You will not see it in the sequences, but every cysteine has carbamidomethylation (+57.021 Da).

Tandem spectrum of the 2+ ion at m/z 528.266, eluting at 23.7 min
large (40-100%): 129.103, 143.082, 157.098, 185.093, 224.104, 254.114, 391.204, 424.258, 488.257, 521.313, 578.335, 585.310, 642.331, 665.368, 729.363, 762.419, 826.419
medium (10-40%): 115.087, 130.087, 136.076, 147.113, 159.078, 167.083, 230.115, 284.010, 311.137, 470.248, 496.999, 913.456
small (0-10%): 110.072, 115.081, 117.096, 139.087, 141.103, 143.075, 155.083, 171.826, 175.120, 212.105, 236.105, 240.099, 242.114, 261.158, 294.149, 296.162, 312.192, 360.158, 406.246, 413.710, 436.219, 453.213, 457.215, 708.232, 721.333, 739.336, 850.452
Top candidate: AASPSGPPPM(+15.99)K (secure, 99%)
Elemental formula: C45H74N12O15S | Monoisotopic mass: 1054.5117 Da | Bonds covered: 9 of 10 | From protein: Chorion-specific transcription factor GCMb (GCM2, O75603) | Protein positions: 439-449 | Species: Homo sapiens | Neutral mass: 1054.517 Da | Residues the ladder does not order: none
Fragment matches:
| m/z | ion |
|---|---|
| 147.113 | y1 |
| 294.149 | y2 |
| 391.204 | y3 |
| 488.257 | y4 |
| 585.310 | y5 |
| 642.331 | y6 |
| 729.363 | y7 |
| 826.419 | y8 |
| 413.710 | y8++ |
| 913.456 | y9 |
| 143.082 | b2 |
| 230.115 | b3 |
| 129.103 | y1-H2O |
| 130.087 | y1-NH3 |
| 424.258 | y4-CH4SO |
| 470.248 | y4-H2O |
| 521.313 | y5-CH4SO |
| 578.335 | y6-CH4SO |
| 665.368 | y7-CH4SO |
| 762.419 | y8-CH4SO |
| 212.105 | b3-H2O |
| 453.213 | b6-H2O |
| 115.087 | a2 |
| 155.083 | internal-GP |
| 157.098 | internal-SP-CO |
| 159.078 | internal-AS |
| 167.083 | internal-SP-H2O |
| 185.093 | internal-SP |
| 224.104 | internal-PSG-H2O |
| 242.114 | internal-PSG |
| 436.219 | internal-PSGPP |

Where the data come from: The biological material was derived from Homo sapiens. The peptides result from digestion with trypsin. Precursor fragmentation: HCD.